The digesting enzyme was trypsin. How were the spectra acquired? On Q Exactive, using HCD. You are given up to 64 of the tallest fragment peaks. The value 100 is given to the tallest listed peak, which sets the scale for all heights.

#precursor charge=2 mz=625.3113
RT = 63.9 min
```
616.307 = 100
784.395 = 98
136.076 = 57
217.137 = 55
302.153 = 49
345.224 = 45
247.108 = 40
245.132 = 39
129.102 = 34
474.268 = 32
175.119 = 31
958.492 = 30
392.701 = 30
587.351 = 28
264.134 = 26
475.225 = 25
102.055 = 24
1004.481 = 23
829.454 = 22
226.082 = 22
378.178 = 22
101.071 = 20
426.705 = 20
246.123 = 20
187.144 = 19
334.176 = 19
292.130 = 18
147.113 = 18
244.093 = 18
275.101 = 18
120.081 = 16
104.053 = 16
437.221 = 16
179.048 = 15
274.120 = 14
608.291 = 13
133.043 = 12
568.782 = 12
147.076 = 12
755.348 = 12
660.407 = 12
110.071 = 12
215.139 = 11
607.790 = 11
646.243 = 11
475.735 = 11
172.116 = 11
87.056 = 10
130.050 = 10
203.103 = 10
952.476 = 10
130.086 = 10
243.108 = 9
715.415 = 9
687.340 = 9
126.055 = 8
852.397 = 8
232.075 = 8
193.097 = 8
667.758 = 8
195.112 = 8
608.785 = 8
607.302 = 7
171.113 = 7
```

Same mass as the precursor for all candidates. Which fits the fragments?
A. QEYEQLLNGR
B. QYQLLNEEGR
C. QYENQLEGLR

Answer C: QYENQLEGLR.

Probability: 99%
Annotation: 175.119: y1 +R | 345.224: y3 +GL | 474.268: y4 +E | 587.351: y5 +L | 715.415: y6 +Q | 829.454: y7 +N | 958.492: y8 +E | 292.130: b2 +QY | 274.120: b2-18 | 275.101: b2-17 | 646.243: b5-17 | 101.071: a1 | 264.134: a2 | 616.307: precursor-18^2 | 87.056: Imm-N | 102.055: Imm-E | 136.076: Imm-Y